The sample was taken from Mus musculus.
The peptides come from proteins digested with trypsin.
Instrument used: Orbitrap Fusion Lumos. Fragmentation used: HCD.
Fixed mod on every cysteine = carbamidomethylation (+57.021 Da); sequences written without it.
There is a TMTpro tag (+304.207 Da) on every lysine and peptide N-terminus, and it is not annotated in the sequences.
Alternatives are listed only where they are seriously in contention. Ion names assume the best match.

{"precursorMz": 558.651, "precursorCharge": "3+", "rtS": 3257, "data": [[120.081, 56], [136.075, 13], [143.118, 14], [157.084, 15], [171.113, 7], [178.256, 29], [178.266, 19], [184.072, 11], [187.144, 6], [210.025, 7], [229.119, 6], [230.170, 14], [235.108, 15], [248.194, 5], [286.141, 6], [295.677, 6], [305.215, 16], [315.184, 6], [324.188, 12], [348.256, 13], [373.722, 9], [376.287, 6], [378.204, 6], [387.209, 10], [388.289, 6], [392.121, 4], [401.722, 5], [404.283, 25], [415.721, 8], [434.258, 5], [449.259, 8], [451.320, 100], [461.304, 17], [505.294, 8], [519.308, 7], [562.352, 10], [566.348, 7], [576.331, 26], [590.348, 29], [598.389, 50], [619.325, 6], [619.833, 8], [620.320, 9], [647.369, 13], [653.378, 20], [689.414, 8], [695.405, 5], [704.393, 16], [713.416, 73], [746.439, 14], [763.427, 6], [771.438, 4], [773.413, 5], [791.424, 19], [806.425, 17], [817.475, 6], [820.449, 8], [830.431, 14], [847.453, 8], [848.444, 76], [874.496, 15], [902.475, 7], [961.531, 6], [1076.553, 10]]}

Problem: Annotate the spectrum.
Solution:
m/z 120.081: F immonium
m/z 143.118: GI-CO internal
m/z 171.113: GI internal
m/z 229.119: ID internal
m/z 286.141: GID internal
m/z 305.215: intact tag
m/z 376.287: a1
m/z 404.283: b1
m/z 451.320: y1
m/z 461.304: b2
m/z 562.352: a3
m/z 590.348: b3
m/z 598.389: y2
m/z 647.369: b4
m/z 695.405: y3-H2O
m/z 704.393: b5
m/z 713.416: y3
m/z 763.427: a6
m/z 773.413: b6-H2O
m/z 791.424: b6
m/z 820.449: a7
m/z 830.431: b7-H2O
m/z 848.444: b7
m/z 961.531: b8
m/z 1076.553: b9

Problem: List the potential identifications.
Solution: VGEGGSGIDFK, 0.99

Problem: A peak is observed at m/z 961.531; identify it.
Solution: The peak at m/z 961.531 comes from b8, that is, the first 8 residues (VGEGGSGI), charge 1+.

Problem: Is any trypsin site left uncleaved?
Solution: Count: 0.

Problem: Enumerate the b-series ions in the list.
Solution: b1, b2, b3, b4, b5, b6, b7, b8 and b9.